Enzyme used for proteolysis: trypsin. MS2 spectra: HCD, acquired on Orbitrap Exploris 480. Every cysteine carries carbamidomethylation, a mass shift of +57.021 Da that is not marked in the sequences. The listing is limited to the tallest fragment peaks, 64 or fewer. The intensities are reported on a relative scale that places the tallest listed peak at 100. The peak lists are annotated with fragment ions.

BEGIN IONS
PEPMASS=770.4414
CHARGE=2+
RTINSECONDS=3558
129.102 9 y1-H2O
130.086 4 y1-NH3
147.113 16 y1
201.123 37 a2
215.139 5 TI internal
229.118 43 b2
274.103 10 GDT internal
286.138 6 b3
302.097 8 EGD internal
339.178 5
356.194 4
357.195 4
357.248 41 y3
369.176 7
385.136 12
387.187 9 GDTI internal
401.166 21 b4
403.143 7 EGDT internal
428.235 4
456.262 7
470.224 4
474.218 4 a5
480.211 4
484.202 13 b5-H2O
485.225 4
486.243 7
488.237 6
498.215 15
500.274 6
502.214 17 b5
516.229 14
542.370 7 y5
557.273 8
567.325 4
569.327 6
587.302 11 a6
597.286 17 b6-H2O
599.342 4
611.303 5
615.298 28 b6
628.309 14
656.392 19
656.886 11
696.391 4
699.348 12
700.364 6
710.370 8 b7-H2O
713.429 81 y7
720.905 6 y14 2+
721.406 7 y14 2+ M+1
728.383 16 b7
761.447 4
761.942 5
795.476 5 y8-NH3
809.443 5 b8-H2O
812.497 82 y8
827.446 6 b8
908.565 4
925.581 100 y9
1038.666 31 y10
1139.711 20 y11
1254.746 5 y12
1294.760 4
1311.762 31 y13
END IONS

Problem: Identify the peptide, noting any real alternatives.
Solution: VEGDTIIVGNGKPIK
ID confidence: 0.99

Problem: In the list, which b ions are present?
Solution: b2, b3, b4, b5, b6, b7 and b8.

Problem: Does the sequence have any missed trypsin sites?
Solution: None present.

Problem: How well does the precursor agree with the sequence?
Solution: The calculated m/z equals 770.4407; accordingly, the error equals +0.9 ppm.

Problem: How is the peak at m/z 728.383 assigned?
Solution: The ion b7 accounts for m/z 728.383: the first 7 residues (VEGDTII), charge 1+.